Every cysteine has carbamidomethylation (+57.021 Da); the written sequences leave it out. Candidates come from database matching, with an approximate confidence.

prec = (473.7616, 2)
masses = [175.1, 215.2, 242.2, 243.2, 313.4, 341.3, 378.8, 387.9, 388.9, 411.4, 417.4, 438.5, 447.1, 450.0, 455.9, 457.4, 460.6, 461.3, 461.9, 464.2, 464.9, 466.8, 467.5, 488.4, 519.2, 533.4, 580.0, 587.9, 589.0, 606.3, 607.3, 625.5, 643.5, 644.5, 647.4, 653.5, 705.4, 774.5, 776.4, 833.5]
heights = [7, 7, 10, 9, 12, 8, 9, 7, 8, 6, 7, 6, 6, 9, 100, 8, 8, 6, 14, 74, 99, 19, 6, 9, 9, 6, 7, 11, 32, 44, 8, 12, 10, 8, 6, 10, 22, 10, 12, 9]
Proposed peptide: IGAVSCLAR [99%]
Intensity explained: 36% | Bonds covered: 6 of 8 | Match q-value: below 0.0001 | Residues whose order the peaks leave open: C6-A8
Fragment annotation: 175.1 (y1); 242.2 (b3); 341.3 (b4 or y3-H2O); 388.9 (y7^2); 417.4 (y8^2); 464.9 (prec-H2O^2); 519.2 (y4); 606.3 (y5); 607.3 (y5 13C); 705.4 (y6); 776.4 (y7); 833.5 (y8)

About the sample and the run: Organism of origin: Magallana gigas. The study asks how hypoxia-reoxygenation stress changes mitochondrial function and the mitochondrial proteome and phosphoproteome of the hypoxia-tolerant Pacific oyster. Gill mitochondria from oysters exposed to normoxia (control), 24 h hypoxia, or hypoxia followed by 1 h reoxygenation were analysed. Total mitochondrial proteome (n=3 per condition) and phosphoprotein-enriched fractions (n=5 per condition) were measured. Enzyme: trypsin. Fragments were measured at unit resolution, so match them within 0.5 m/z.